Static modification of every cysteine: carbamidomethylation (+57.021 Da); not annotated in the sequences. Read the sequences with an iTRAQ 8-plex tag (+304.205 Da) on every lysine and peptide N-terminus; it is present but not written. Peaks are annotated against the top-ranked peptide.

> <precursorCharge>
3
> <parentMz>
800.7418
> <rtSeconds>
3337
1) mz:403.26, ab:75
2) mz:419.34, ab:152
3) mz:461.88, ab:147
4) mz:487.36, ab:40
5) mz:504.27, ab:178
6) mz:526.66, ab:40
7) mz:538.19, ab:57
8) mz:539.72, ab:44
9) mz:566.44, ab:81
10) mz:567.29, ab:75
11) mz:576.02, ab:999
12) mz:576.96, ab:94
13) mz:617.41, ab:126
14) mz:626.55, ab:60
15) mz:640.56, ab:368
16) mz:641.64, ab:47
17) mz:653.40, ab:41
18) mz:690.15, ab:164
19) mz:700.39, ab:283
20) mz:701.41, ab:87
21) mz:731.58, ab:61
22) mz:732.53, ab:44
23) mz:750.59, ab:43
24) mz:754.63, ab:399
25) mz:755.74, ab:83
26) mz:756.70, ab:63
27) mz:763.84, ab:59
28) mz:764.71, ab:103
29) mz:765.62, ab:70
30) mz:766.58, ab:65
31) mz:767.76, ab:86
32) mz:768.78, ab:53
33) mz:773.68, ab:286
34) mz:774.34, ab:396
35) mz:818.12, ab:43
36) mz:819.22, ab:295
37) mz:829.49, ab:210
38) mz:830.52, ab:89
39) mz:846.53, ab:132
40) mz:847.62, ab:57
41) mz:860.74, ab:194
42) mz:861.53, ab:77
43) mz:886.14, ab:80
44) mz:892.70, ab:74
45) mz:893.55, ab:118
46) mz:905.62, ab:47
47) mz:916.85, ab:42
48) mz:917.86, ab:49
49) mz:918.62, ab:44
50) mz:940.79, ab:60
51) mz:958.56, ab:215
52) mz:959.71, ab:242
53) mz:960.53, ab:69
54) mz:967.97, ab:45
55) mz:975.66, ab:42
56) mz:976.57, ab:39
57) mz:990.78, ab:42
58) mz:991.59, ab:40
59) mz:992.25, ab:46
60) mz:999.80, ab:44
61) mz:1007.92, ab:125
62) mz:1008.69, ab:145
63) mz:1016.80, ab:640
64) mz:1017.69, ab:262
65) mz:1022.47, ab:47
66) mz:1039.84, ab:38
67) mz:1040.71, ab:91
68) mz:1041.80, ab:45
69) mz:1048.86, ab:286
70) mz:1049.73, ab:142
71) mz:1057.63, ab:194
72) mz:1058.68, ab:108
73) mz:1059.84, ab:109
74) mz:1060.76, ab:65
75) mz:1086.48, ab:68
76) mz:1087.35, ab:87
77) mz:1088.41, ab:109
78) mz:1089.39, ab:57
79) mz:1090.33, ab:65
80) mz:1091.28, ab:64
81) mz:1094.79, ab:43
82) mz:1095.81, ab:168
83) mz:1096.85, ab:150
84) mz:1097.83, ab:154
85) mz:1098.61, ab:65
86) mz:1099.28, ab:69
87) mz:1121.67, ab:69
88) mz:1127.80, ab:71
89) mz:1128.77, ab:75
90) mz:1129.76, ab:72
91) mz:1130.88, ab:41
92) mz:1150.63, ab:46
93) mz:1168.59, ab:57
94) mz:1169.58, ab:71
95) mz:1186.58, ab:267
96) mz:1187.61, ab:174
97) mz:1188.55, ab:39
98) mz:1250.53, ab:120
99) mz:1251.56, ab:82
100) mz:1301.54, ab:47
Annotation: {"y3": 403.26, "y4": 504.27, "y5": 617.41, "y7": 893.55, "y8": 1022.47, "y9": 1121.67, "y10": 1250.53, "y13(2+)": 818.12, "b1": 419.34, "b2": 566.44, "b3": 653.40, "b5(2+)": 461.88, "b7": 1150.63, "b7(2+)": 576.02, "b8(2+)": 640.56, "b9(2+)": 690.15, "b10(2+)": 754.63, "b11(2+)": 819.22, "y10 iso1": 1251.56}
Top hit: NFSLRIDEVEEM[Oxidation]LTNNR, 99%
Chemical formula: C94[13C]7H166N29[15N]O35S
Mass error: -0.9 ppm
Intensity explained: 29%
Bond coverage: 13 of 16
Residues the ladder does not order: I6-D7, N15-R17

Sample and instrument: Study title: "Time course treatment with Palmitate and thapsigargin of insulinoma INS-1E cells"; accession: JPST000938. The material is from Rattus rattus. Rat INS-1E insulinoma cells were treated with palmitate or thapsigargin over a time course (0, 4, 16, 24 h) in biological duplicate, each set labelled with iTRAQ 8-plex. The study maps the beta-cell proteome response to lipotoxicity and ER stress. Conditions of this sample: material: INS-1E insulinoma cells; strain: INS-1E. Enzyme used for proteolysis: trypsin. Fragmentation: CID; instrument: LTQ Orbitrap Velos. Fragment tolerance: 0.5 m/z.